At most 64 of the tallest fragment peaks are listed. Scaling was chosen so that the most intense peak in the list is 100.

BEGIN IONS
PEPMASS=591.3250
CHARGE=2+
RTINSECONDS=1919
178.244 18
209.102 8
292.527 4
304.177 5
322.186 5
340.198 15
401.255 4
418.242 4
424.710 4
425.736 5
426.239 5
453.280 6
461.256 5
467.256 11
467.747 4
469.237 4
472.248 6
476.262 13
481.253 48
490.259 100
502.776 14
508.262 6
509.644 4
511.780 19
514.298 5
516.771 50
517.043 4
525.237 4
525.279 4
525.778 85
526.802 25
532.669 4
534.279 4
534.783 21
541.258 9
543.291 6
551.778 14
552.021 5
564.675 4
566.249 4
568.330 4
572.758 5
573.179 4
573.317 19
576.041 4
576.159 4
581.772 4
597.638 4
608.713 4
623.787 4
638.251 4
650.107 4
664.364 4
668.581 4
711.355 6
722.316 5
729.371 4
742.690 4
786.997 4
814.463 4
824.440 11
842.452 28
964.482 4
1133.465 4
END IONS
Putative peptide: EREKWIHAL
Estimated confidence: firm, 98%
Elemental formula: C54H84N16O14
Theoretical neutral mass: 1180.6353 Da
Precursor mass error: +0.1 ppm
Share of listed intensity explained: 57%
Bond coverage: 6 of 8
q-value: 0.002
Protein match: Oxysterol-binding protein-related protein 9 (OSBPL9, Q96SU4)
Position in protein: 86-94
Organism: Homo sapiens
Neutral mass: 1180.635 Da
Stretches of unproven order: R2-K4
What each peak is: 340.198 (y3) | 453.280 (y4) | 526.802 (y8++) | 543.291 (b4) | 729.371 (b5) | 842.452 (b6) | 490.259 (b7++) | 525.778 (b8++) | 322.186 (y3-H2O) | 525.279 (b4-H2O) | 711.355 (b5-H2O) | 824.440 (b6-H2O) | 481.253 (b7-H2O++) | 516.771 (b8-H2O++) | 209.102 (HA internal)

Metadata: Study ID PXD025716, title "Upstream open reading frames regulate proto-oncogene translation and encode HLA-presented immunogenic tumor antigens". Sampled organism(s): Homo sapiens. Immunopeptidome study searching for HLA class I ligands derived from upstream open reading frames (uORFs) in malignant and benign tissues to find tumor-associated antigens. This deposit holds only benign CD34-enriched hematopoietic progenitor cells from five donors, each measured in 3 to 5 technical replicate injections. Conditions of this sample: material: CD34-enriched hematopoietic progenitor cells from mobilized blood; clinical group: benign (no hematological malignancy); extract: HLA class I peptides (W6/32 immunoaffinity); method: nano-LC-MS/MS, Orbitrap Fusion Lumos, CID, positive. Which protease was used? None; the peptides were measured undigested. The peptide ions were fragmented by CID.